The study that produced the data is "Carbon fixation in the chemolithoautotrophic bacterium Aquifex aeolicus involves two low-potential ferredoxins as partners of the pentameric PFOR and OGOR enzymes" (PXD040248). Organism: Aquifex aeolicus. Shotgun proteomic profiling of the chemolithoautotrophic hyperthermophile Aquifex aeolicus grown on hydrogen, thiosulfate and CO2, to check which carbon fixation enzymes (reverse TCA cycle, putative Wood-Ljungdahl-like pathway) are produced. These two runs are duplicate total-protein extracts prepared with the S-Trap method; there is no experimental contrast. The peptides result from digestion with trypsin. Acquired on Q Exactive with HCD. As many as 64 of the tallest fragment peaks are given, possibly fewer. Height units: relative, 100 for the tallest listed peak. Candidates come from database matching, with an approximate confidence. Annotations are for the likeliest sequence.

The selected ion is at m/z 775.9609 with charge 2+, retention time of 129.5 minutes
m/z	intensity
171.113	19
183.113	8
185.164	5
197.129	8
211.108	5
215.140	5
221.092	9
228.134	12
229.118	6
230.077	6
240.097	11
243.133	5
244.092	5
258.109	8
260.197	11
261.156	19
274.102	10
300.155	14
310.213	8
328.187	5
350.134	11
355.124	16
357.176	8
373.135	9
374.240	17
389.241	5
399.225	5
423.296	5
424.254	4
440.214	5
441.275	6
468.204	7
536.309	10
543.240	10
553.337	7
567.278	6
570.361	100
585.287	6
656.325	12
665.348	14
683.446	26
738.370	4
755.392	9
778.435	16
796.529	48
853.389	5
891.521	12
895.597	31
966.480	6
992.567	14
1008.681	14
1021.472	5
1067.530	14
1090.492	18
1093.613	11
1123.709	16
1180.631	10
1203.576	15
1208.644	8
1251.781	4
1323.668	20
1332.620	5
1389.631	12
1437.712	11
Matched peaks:
570.361 y5
796.529 y7
895.597 y8
683.446 y6
171.113 b2
261.156 y2
374.240 y3
1123.709 y10
355.124 EQD-H2O internal
1008.681 y9
300.155 b3
656.325 b6
240.097 EQ-H2O internal
543.240 b5
373.135 EQD internal
755.392 b7
197.129 PV internal
310.213 IPV internal
357.176 VEQ internal
258.109 EQ internal
553.337 y5-NH3
229.118 VE internal
211.108 VE-H2O internal
423.296 VIIP internal
244.092 QD internal
328.187 DLV internal
424.254 PVIN internal
738.370 b7-NH3
Candidates:
1) AVEQDLVIIPVINK, probability 0.99
Mods: none
Calculated mass: 1549.9079 Da
Error: -0.4 ppm
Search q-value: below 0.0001
Protein: Elongation factor 4 (lepA, O67618)
Organism: Aquifex aeolicus
Measured neutral mass: 1549.907 Da
Order not shown by the fragments: A1-V2, P10-V11, N13-K14
Probable second peptide in the scan: INDDTTLIEFELK/2 at m/z 775.90, with b2 228.134, y2 260.197, y3 389.241, y4 536.309, y5 665.348, y6 778.435, y7 891.521, y8 992.567, y9 1093.613, y10 1208.644, y11 1323.668, y12 1437.712